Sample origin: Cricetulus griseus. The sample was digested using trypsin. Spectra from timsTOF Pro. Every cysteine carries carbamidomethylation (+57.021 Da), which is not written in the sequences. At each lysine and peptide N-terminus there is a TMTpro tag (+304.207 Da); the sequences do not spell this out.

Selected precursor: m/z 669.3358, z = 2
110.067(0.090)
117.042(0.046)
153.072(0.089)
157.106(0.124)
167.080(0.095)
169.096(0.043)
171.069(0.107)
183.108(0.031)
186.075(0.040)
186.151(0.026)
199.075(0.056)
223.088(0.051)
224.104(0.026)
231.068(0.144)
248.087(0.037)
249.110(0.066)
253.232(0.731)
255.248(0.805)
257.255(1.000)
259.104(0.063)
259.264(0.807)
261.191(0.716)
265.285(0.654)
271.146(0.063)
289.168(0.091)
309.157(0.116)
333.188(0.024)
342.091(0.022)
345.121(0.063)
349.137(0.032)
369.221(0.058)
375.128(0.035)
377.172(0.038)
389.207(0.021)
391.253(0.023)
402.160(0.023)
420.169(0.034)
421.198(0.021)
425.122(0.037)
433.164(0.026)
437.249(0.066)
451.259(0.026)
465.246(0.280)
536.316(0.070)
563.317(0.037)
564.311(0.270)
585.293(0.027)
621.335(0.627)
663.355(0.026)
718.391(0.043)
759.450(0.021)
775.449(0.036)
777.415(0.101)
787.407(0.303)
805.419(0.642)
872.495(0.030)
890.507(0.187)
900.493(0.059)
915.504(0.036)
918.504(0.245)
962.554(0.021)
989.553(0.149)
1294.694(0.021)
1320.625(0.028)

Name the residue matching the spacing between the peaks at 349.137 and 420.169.
Spacing 71.032 -> alanine (A), residue mass 71.037.

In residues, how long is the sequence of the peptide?
Residues: 10.

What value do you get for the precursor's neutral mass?
Taking the proton mass 1.00728 off the m/z and then multiplying by 2 gives 1336.657 Da.

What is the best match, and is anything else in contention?
CVGPSLATDN
Estimated confidence: 0.99

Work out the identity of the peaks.
y2 at 248.087; y3 at 349.137; y4-H2O at 402.160; y4 at 420.169; a1 at 437.249; b1 at 465.246; a2 at 536.316; b2 at 564.311; b3 at 621.335; b4 at 718.391; b5-H2O at 787.407; b5 at 805.419; a6 at 890.507; b6-H2O at 900.493; b6 at 918.504; b7 at 989.553

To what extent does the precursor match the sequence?
Taking 669.3382 as the calculated m/z, the error equals -3.5 ppm.

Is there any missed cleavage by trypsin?
Count: 0.